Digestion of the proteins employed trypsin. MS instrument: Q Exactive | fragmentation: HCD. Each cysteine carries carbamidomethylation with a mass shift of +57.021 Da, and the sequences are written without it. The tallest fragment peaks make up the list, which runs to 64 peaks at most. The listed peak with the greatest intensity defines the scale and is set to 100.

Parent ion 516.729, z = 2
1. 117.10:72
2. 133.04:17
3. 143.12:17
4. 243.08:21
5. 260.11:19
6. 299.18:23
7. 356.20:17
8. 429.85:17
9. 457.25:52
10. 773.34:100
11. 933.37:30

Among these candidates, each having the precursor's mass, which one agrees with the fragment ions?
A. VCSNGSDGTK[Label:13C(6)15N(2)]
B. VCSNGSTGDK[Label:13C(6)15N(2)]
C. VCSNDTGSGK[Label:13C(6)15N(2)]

Select C (VCSNDTGSGK[Label:13C(6)15N(2)]). The number of matched b and y ions is 3 for A, 3 for B and 6 for C.

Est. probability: 99%
Matched peaks: y8 = 773.34, y5 = 457.25, y9 = 933.37, y3 = 299.18, b2 = 260.11, y4 = 356.20, imm C(cam) = 133.04